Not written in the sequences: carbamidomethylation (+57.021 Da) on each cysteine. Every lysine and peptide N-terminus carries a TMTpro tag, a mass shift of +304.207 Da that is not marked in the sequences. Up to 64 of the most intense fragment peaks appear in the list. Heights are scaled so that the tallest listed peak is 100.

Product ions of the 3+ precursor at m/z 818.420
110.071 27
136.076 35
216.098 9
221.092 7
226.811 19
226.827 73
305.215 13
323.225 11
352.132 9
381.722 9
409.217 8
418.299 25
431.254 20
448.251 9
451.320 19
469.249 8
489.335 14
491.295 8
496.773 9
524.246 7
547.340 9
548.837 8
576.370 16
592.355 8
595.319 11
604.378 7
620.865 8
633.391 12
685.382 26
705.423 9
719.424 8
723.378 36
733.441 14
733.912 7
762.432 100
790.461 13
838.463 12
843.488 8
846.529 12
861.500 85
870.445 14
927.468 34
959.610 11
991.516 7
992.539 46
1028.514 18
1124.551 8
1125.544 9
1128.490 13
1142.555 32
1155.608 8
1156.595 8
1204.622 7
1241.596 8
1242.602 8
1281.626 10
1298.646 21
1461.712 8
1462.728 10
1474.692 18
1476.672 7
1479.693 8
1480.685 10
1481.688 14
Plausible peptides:
* IASGEVMYGVNTGFGAFSSVR (99%)
Mods: only the fixed ones
Calculated monoisotopic mass: 2452.2381 Da
Explained intensity: 55%
Bonds covered: 15 of 20
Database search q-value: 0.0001
Protein match: Histidine ammonia-lyase (hutH, Q6MJM1)
Residues: 45-65
Observed mass: 2452.238 Da
Order not shown by the fragments: G9-V10, G15-A16, S18-R21
Peak assignments:
Y immonium: 136.076
int. NT: 216.098
int. YG: 221.092
cleaved tag: 305.215
int. MYG: 352.132
b1: 418.299
y4: 448.251
b2: 489.335
b3: 576.370
y5: 595.319
b4: 633.391
y7: 723.378
b5: 762.432
b6-H2O: 843.488
b6: 861.500
y8: 870.445
y9: 927.468
b7: 992.539
y10: 1028.514
y11-H2O: 1124.551
y11: 1142.555
b8: 1155.608
y13-NH3: 1281.626
y13: 1298.646
y14: 1461.712
y14 13C: 1462.728

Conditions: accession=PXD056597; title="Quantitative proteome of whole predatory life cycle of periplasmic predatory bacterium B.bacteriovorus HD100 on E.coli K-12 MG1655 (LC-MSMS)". Taxonomy: Bdellovibrio bacteriovorus HD100. Proteins were subjected to digestion with trypsin. These spectra were measured on Orbitrap Fusion Lumos.